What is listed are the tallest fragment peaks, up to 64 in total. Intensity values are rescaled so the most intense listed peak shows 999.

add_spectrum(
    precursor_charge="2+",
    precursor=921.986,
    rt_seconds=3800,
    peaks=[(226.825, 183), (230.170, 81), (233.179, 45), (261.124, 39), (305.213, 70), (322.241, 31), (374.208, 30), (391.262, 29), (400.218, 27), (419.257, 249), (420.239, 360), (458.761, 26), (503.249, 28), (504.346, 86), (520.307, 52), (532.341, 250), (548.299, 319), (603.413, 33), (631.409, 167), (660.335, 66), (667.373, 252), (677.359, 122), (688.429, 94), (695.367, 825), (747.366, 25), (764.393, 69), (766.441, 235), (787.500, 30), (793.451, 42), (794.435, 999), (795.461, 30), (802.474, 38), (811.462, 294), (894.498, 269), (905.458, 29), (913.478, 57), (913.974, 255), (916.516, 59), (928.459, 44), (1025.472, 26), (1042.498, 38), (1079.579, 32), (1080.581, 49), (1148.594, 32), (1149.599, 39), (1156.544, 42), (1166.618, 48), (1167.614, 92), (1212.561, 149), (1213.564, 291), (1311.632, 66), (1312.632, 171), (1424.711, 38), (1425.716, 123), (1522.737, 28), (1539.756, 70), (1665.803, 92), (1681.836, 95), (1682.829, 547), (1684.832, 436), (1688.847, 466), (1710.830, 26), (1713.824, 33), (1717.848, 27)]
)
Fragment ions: 305.21 is cleaved tag | 391.26 is a1 | 400.22 is y3-NH3 | 419.26 is b1 | 504.35 is a2 | 532.34 is b2 | 603.41 is a3 | 631.41 is b3 | 660.34 is y5-NH3 | 677.36 is y5 | 688.43 is b4 | 747.37 is y6-NH3 | 764.39 is y6 | 802.47 is b5 | 913.48 is precursor-NH3^2 | 916.52 is b6 | 1079.58 is b7 | 1148.59 is b8-H2O | 1149.60 is b8-H2O+i | 1166.62 is b8 | 1212.56 is y10 | 1311.63 is y11 | 1424.71 is y12
Leading candidate: [+304.2071]-NLVGNNYSPYLER [0.99]
Modified residues: a TMTpro tag on the N-terminus
Elemental formula: C76[13C]7H128N20[15N]2O25
Calculated monoisotopic mass: 1841.9597 Da
Matched intensity: 21%
Cleavages seen: 8 of 12
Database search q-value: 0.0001
Source protein: Adventurous gliding motility protein U (B9G79_14345, A0A1Z3NB59)
Order not shown by the fragments: P9-R13

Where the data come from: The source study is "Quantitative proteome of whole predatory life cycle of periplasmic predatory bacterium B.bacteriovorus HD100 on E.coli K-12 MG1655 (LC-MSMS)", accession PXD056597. Taxon: Bdellovibrio bacteriovorus HD100. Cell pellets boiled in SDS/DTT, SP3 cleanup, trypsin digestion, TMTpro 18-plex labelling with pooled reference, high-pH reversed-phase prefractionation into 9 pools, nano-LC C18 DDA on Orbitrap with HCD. Digestion of the proteins employed trypsin. Tandem mass spectra were obtained on Orbitrap Fusion Lumos.